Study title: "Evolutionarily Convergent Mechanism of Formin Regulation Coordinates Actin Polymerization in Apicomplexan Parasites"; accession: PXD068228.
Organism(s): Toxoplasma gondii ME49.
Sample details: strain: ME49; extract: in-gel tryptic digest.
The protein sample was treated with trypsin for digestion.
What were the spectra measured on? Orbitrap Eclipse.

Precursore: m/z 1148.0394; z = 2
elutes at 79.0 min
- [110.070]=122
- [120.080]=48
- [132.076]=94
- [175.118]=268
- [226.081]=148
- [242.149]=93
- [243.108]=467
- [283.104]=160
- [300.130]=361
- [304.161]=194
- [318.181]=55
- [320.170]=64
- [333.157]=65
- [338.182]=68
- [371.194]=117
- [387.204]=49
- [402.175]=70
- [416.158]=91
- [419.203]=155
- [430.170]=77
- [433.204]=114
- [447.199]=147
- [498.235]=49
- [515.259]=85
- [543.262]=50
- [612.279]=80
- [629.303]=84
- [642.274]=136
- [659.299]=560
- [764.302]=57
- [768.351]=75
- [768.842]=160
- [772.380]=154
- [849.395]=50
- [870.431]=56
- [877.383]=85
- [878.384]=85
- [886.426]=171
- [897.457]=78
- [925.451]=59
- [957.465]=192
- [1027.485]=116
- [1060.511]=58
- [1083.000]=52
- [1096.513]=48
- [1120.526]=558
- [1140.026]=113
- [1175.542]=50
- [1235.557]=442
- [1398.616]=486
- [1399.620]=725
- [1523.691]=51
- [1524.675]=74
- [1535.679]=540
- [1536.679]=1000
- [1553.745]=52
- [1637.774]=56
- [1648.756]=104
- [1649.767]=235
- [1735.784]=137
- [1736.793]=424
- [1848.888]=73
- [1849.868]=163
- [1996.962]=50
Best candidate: NQGFLSIHYDYANLPEEER
Confidence: very high
Other possibilities: none in contention
Calculated mass: 2294.0604 Da; Precursor mass error: +1.7 ppm; Explained intensity: 76%; Source protein: Rhoptry neck protein 2 (RON2, B6KV60); Protein positions: 1118-1136; Protein's organism: Toxoplasma gondii; Measured neutral mass: 2294.064 Da
Peak labels: {"y12+ iso1": 1536.679, "y11+ iso1": 1399.620, "y5+": 659.299, "y9+": 1120.526, "y12+": 1535.679, "y11+": 1398.616, "b2+": 243.108, "y10+": 1235.557, "b3+": 300.130, "y1+": 175.118, "y2+": 304.161, "y8+": 957.465, "y7+": 886.426, "b3-NH3+": 283.104, "a4+": 419.203, "y6+": 772.380, "b2-NH3+": 226.081, "b4+": 447.199, "y14+": 1735.784, "y5-NH3+": 642.274, "immonium H": 110.070, "y3+": 433.204, "y13+": 1648.756, "internal-HYD": 416.158, "b6-H2O+": 629.303, "b8+": 897.457, "b4-NH3+": 430.170, "y12++": 768.351, "y15+": 1848.888, "internal-SIH": 338.182, "internal-QGF": 333.157, "internal-SIH-H2O": 320.170, "b9+": 1060.511, "internal-GFL": 318.181, "b13+": 1523.691, "b5-NH3+": 543.262, "b10+": 1175.542, "immonium F": 120.080}